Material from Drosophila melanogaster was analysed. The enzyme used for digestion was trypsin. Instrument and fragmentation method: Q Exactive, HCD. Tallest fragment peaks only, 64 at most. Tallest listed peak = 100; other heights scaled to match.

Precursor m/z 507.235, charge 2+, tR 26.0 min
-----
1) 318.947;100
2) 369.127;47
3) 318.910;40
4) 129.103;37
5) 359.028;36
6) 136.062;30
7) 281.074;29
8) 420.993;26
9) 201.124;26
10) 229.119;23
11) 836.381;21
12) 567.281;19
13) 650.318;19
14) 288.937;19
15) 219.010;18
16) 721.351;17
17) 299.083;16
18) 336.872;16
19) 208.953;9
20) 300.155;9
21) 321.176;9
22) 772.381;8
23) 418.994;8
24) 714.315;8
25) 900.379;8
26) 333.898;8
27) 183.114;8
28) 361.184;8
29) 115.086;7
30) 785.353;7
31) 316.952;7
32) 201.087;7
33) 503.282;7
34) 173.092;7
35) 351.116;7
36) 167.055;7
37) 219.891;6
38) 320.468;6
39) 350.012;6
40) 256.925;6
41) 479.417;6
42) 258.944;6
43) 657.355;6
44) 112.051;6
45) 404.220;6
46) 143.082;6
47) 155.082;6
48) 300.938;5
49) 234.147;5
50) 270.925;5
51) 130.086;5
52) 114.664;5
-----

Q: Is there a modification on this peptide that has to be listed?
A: Yes. To report: oxidation on M4 and oxidation on M6.

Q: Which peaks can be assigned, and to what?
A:
- 129.103: y1-H2O
- 201.124: a2
- 229.119: b2
- 836.381: y8-CH4SO
- 567.281: y5
- 650.318: y6-CH4SO
- 721.351: y7-CH4SO
- 300.155: b3
- 321.176: y3
- 714.315: y6
- 900.379: y8
- 785.353: y7
- 503.282: y5-CH4SO
- 234.147: y2
- 130.086: y1-NH3

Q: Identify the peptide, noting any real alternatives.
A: LDAM[+15.9949]VM[+15.9949]SSK
Conf.: 99%

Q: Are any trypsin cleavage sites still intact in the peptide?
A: No.

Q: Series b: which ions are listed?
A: b2 and b3.